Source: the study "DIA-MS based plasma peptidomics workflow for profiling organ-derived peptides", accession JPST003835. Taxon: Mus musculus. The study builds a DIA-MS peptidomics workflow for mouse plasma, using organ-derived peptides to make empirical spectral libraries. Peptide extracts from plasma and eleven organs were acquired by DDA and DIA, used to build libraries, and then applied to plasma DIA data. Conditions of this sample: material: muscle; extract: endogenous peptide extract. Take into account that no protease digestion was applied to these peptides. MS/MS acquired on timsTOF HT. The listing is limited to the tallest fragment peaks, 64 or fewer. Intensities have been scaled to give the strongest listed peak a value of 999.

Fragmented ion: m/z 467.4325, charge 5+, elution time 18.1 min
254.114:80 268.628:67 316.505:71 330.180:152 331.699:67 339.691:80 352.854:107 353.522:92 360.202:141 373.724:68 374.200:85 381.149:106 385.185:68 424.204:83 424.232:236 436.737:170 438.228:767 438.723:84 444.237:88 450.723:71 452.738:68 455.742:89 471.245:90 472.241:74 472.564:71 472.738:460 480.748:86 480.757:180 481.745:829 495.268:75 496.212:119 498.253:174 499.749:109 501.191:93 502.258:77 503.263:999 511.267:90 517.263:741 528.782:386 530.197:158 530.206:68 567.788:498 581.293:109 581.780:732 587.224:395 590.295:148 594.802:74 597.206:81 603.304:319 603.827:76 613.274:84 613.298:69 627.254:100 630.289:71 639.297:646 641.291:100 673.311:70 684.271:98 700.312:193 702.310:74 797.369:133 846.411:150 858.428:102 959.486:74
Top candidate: ARERFSQSAEDPSSSHMGIKI, 90%
Formula: C97H157N31O34S; Precursor mass error: +1.3 ppm; Explained intensity: 45%; Bond coverage: 7 of 20; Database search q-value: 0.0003; Source protein: Seminal vesicle secretory protein 5 (Svs5, P30933); Protein positions: 22-42; Protein's organism: Mus musculus
Annotation: y8++ 436.737, y10++ 528.782, y10+++ 352.854, b6++ 374.200, b7++ 438.228, b8++ 481.745, b9++ 517.263, b10++ 581.780, b11++ 639.297, y9-H2O++ 471.245, b7-NH3 858.428, b8-H2O++ 472.738, b11-H2O++ 630.289, int PSSSH 496.212, int PSSSHM 627.254